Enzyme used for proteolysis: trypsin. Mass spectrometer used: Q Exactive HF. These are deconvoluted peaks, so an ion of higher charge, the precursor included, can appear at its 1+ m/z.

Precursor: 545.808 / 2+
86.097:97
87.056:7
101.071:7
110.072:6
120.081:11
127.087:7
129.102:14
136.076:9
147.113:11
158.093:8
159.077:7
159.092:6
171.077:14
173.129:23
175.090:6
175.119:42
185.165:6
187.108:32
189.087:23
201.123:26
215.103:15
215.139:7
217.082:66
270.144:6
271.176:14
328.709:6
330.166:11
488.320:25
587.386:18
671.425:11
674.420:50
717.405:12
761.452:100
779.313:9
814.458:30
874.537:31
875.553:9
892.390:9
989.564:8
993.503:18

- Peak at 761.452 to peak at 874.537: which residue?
  Spacing 113.085 -> leucine or isoleucine (L/I), residue mass 113.084.

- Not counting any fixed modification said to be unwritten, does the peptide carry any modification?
  No modifications to list.

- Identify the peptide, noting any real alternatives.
  TDLSSVTLVR (99%)

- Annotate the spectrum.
  86.097,immonium L/I
158.093,y1-NH3
173.129,int(LS-CO)
175.119,y1
187.108,int(SV)
189.087,a2
201.123,int(LS)
215.139,int(TL)
217.082,b2
328.709,y6-H2O²⁺
330.166,b3
488.320,y4
587.386,y5
674.420,y6
761.452,y7
874.537,y8
989.564,y9

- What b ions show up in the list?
  b2 and b3.